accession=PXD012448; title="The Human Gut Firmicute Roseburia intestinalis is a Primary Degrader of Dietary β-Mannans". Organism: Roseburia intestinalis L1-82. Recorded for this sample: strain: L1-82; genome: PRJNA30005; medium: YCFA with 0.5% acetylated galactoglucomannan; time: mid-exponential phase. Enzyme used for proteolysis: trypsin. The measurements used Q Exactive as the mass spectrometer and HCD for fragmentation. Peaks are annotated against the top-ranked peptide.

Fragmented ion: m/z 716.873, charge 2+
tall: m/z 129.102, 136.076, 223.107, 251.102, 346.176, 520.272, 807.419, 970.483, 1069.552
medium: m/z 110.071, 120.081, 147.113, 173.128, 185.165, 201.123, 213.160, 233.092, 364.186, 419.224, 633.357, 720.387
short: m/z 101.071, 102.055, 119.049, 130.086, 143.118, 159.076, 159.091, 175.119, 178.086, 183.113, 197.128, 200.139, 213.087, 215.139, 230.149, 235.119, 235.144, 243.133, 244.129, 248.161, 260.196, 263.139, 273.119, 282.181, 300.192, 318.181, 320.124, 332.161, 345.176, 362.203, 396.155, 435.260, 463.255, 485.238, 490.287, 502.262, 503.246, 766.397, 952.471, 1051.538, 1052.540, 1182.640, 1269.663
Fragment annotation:
y1+ +K 147.113
y2+ +T 248.161
y3+ +N 362.203
y4+ +G 419.224
y5+ +T 520.272
y6+ +L 633.357
y7+ +S 720.387
y8+ +S 807.419
y9+ +Y 970.483
y10+ +V 1069.552
y11+ +I 1182.640
y12+ +S 1269.663
b2+ +YS 251.102
b3+ +I 364.186
b4+ +V 463.255
y1-H2O+ 129.102
y1-NH3+ 130.086
y2-H2O+ 230.149
y3-NH3+ 345.176
y5-H2O+ 502.262
y5-NH3+ 503.246
y9-H2O+ 952.471
y10-H2O+ 1051.538
b2-H2O+ 233.092
b3-H2O+ 346.176
a2+ 223.107
a4+ 435.260
TG internal 159.076
SI-CO internal 173.128
SI-H2O internal 183.113
IV-CO internal 185.165
LT-H2O internal 197.128
SI internal 201.123
IV internal 213.160
LT internal 215.139
VY-CO internal 235.144
VY internal 263.139
TGN internal 273.119
SIV-H2O internal 282.181
SIV internal 300.192
imm. Y 136.076
y10-H2O+ iso1 1052.540
Hits: {"YSIVYSSLTGNTK": 0.99}
Mods: none | Monoisotopic mass: 1431.7246 Da | Matched intensity: 86% | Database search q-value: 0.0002 | Order taken from the database: none